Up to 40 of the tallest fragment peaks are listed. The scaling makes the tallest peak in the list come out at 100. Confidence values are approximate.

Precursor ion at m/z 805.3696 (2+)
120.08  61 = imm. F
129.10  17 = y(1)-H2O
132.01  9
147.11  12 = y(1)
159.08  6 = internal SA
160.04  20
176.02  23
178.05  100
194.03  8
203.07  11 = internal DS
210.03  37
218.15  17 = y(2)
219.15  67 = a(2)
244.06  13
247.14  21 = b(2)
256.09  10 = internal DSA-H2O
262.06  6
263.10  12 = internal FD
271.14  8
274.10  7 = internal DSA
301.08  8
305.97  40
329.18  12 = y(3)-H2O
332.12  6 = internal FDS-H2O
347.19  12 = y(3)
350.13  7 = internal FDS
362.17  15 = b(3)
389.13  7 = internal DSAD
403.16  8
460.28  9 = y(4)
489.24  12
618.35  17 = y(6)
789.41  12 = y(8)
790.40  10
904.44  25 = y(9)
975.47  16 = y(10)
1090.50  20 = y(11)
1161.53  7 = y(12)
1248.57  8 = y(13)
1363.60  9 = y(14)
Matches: {"VFDSADAN[+0.9840]GNGTIEAK": 0.70, "VFDSADANGN[+0.9840]GTIEAK": 0.25}
Positional isomers that this scan does not fully resolve.

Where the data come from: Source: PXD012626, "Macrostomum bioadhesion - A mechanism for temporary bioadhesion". The sample comes from Macrostomum lignano. Sample conditions: strain: DV1; material: adhesive footprints. Peptides were produced with trypsin as the protease. Data were collected with HCD fragmentation on Q Exactive.